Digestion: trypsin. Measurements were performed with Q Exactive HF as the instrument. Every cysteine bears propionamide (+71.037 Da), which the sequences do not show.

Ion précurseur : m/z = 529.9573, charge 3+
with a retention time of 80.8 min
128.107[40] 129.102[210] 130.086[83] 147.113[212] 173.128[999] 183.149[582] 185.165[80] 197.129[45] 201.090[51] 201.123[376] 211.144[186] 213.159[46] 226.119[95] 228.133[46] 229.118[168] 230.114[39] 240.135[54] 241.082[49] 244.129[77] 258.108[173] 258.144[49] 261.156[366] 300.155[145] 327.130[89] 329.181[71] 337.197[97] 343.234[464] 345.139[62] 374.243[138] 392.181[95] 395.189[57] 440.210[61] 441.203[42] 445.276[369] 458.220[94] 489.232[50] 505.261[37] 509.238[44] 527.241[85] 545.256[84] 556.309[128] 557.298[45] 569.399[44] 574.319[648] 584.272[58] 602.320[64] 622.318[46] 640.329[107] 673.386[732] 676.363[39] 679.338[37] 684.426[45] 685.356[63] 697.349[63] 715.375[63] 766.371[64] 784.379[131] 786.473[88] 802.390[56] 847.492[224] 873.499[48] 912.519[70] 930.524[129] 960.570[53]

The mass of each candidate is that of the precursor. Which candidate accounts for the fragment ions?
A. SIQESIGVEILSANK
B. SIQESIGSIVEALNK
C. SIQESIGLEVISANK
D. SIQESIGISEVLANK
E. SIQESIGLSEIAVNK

B

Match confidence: secure
Matched peaks:
147.113	y1
261.156	y2
374.243	y3
445.276	y4
574.319	y5
673.386	y6
337.197	y6^2
786.473	y7
873.499	y8
930.524	y9
201.123	b2
329.181	b3
458.220	b4
545.256	b5
802.390	b8
129.102	y1-H2O
130.086	y1-NH3
244.129	y2-NH3
556.309	y5-H2O
912.519	y9-H2O
440.210	b4-H2O
527.241	b5-H2O
640.329	b6-H2O
697.349	b7-H2O
784.379	b8-H2O
173.128	a2
185.165	IV-CO internal
213.159	IV internal
228.133	LN internal
229.118	VE internal
230.114	QE-CO internal
240.135	SIG-H2O internal
258.108	QE internal
258.144	SIG internal
300.155	VEA internal
327.130	QES-H2O internal
345.139	QES internal